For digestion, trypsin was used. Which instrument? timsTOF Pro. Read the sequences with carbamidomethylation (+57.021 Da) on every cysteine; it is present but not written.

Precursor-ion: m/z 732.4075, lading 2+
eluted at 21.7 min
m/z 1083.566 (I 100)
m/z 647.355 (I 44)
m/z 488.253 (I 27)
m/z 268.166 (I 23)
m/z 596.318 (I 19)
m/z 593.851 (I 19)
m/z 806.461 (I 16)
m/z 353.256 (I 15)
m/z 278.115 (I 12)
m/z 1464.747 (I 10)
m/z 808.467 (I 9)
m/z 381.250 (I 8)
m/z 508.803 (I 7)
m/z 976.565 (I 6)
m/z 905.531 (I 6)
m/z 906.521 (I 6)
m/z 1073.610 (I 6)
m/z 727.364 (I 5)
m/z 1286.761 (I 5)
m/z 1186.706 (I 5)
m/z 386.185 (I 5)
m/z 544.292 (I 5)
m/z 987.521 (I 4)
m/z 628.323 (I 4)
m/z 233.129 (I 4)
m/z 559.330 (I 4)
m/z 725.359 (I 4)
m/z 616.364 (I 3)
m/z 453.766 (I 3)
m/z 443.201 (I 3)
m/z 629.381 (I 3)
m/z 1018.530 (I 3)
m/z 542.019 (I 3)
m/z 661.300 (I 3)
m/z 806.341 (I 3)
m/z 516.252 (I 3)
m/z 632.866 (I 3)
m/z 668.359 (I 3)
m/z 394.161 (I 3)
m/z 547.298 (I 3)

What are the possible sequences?
GLPIPCKPLPIVC - 0.99

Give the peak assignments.
278.115  y2 +VC
488.253  y4 +PI
1083.566  y9
647.355  y11(2+) +PI
268.166  b3 +GLP
381.250  b4 +I
976.565  b9
1073.610  b10 +P
1186.706  b11 +I
593.851  b11(2+)
353.256  a4
386.185  int PCK
596.318  int PIPCK

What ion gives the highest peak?
You are looking at y9 at m/z 1083.566, which corresponds to the last 9 residues (PCKPLPIVC), charge 1+.

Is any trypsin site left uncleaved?
None were missed.

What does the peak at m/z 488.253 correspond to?
m/z 488.253 is labelled y4, which refers to the last 4 residues (PIVC), charge 1+.

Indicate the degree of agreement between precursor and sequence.
Compared with the calculated m/z (732.4093), the error amounts to -2.4 ppm.